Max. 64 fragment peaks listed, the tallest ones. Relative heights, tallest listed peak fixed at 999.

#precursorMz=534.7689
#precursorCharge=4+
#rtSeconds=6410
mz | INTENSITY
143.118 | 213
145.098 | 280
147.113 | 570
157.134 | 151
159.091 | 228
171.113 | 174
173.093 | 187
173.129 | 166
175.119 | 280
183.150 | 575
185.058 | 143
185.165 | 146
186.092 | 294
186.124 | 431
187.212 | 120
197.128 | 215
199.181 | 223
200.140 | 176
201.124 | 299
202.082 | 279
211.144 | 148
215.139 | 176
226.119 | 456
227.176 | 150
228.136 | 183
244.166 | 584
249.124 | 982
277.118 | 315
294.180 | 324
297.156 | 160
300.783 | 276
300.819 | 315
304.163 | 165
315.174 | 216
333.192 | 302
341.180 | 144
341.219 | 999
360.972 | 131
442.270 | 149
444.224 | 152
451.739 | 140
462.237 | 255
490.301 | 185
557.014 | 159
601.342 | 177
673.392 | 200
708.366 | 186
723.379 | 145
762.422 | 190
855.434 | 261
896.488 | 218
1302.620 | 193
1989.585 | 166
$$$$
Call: FEGKFPQVSNFFEHTPPK 90%
Mods: none
Monoisotopic mass: 2135.0476 Da
Bonds covered: 8 of 17
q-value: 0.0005
From protein: Histidine-rich glycoprotein (Hrg, Q99PS8)
Residues: 508-525
Neutral mass: 2135.046 Da
Stretches of unproven order: F1-E2, G3-K4, F5-F11, E13-H14
Marked peaks:
mz,ion
147.113,y1
171.113,y3(2+)
244.166,y2
249.124,a2
277.118,b2
333.192,internal GKF
341.219,y3
442.270,y4
444.224,b4-H2O
462.237,b4
708.366,y6
855.434,y7

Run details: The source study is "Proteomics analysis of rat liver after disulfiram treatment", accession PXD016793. The sample analysed here came from Rattus norvegicus. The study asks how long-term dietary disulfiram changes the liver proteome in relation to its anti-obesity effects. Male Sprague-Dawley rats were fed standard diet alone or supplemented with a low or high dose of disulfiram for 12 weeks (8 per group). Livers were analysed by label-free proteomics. Conditions of this sample: strain: Sprague-Dawley; material: liver; treatment: disulfiram; dose: 100 mg/kg body weight; medium: standard diet; time: 12 weeks. The proteins underwent trypsin digestion. Mass spectrometer: Q Exactive. Fragmentation method: HCD.